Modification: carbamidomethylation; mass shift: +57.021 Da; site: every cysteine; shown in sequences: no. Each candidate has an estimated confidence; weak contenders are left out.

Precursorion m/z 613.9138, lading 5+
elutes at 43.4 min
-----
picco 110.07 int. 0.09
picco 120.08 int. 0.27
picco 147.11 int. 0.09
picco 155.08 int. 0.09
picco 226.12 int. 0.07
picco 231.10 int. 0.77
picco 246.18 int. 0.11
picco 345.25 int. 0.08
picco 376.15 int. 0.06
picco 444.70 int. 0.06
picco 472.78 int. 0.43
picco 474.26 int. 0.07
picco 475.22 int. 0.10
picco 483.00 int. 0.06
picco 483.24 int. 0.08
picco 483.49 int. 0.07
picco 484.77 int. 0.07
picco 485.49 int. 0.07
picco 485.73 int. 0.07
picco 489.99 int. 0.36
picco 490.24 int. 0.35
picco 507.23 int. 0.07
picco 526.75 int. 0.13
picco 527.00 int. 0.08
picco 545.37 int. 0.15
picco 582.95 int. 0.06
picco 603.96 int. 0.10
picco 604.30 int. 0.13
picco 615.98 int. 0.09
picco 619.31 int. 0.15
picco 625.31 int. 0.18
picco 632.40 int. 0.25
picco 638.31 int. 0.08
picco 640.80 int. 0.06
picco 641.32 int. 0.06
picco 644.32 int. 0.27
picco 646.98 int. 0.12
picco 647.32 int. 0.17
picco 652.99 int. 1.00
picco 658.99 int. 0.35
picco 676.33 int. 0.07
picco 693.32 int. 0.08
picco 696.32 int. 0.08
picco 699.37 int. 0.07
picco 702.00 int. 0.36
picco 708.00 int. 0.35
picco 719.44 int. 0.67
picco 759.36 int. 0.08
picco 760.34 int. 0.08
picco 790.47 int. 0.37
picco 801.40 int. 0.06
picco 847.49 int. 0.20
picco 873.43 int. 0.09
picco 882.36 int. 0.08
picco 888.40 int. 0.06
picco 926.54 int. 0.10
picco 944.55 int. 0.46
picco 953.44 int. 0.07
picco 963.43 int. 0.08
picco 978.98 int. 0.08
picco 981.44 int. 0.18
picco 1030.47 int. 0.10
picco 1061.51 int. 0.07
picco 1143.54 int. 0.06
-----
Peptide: FSSHTEAQAAIHALHGSQTM(+15.99)PGASSSLVVK
Certainty: high
Mods: oxidation on M20
Precursor mass error: +9.4 ppm
Intensity explained: 55%
Cleavages seen: 18 of 29
From protein: CUGBP Elav-like family member 5 (CELF5, Q8N6W0)
Position in protein: 181-210
Measured neutral mass: 3064.533 Da
Order not fixed by the main ion series: F1-A7, I11-H12, L14-H15, G16-S17, S26-L27
Labelled peaks: imm H 110.07, imm F 120.08, y1 147.11, internal PG 155.08, internal PGA 226.12, internal TE 231.10, y2 246.18, y3 345.25, b8 2+ 444.70, y10 2+ 472.78, b10-NH3 2+ 507.23, y5 545.37, b18 3+ 625.31, y6 632.40, b12 2+ 640.80, b19 3+ 658.99, b13 2+ 676.33, b20 3+ 708.00, y7 719.44, b22 3+ 759.36, b7 760.34, y8 790.47, b15 2+ 801.40, y9 847.49, b17 2+ 873.43, b8 888.40, y10-H2O 926.54, y10 944.55, b19-H2O 2+ 978.98, b10 1030.47, b20 2+ 1061.51

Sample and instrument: Derived from Homo sapiens. Digest: trypsin. The fragmentation method was HCD.